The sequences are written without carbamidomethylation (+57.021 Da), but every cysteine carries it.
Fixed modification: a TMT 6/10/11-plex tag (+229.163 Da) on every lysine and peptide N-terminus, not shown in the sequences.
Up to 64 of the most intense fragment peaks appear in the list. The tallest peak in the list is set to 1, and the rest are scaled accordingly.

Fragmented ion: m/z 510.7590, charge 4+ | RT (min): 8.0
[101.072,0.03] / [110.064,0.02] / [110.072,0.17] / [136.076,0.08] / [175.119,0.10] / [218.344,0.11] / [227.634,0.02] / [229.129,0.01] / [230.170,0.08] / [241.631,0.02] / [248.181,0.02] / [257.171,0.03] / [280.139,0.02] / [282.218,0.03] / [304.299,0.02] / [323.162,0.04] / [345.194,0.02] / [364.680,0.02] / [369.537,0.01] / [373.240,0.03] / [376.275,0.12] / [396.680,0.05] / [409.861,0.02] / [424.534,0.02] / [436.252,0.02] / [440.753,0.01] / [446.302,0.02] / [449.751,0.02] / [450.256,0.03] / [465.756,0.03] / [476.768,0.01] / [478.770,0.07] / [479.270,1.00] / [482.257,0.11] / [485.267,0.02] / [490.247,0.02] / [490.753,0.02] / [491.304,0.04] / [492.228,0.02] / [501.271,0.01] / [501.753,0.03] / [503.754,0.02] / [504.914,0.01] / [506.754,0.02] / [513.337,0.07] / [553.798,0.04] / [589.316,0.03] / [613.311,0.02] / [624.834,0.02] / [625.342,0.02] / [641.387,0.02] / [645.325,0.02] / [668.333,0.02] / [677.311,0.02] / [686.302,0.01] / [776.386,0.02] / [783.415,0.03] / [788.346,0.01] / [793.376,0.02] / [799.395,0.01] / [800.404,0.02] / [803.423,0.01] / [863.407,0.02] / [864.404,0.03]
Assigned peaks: 101.072 (imm(Q)), 110.072 (imm(H)), 136.076 (imm(Y)), 230.170 (whole tag), 241.631 (b2++), 257.171 (y2++), 280.139 (AAH internal), 323.162 (b3++), 345.194 (b1), 369.537 (y7+++), 376.275 (y1), 396.680 (b4++), 424.534 (b9+++), 440.753 (y5-H2O++), 449.751 (y5++), 482.257 (b2), 485.267 (y6++), 513.337 (y2), 553.798 (y7++), 589.316 (y8++), 624.834 (y9++), 641.387 (y3), 645.325 (b3), 799.395 (b5-CH4SO), 863.407 (b5)
Match: DHYM(ox)AAHAEQQHK, probability 0.99
Modifications: oxidation on M4 | Formula: C82[13C]8H136N24[15N]2O26S | Mass error: +1.0 ppm | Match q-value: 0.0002 | Species: Rattus norvegicus | Neutral mass: 2039.007 Da | Residues whose order the peaks leave open: none

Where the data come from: Species: Rattus norvegicus. Conditions of this sample: material: adenohypophysis; multiplexed conditions: negative control and GnRH (gonadorelin) treated. Peptides were generated by digestion with trypsin. Measured on Q Exactive HF (HCD).